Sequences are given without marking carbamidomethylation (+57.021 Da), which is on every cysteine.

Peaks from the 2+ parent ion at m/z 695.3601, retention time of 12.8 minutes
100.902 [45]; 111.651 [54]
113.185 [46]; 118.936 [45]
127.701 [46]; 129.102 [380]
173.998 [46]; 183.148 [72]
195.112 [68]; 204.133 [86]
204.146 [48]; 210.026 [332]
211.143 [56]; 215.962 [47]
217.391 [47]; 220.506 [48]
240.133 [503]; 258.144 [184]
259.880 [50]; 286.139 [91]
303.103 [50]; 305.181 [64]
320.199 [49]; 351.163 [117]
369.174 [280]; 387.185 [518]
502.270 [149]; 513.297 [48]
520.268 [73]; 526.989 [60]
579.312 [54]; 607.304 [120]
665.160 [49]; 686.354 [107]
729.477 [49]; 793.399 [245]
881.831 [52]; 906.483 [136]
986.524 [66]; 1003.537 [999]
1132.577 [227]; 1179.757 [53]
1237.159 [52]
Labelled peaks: 204.133 = y2+ +GK, 305.181 = y3+ +T, 520.268 = y5+ +TN, 607.304 = y6+ +S, 793.399 = y8+ +VS, 906.483 = y9+ +L, 1003.537 = y10+ +P, 502.270 = y10++, 1132.577 = y11+ +E, 258.144 = b2+ +EK, 387.185 = b3+ +E, 129.102 = y1-H2O+, 240.133 = b2-H2O+, 369.174 = b3-H2O+, 579.312 = b5-H2O+, 686.354 = precursor-H2O++, 183.148 = internal-PL-CO, 211.143 = internal-PL
Top candidate: EKEPLVSSTNTGK - 90%
Formula: C58H100N16O23
Precursor error: -6.5 ppm
Share of listed intensity explained: 72%
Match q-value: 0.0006
From protein: Spectrin alpha chain, non-erythrocytic 1-like (LOC116308157, A0A6P8J9G7)
Protein positions: 805-817
Observed mass: 1388.706 Da
Residues whose order the peaks leave open: E1-K2, V6-S7, T9-N10, G12-K13

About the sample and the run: Sample from Actinia fragacea. Experimental condition: extract: SDT buffer protein extract, trypsin digest. Proteolytic enzyme: trypsin. The data come from Q Exactive HF.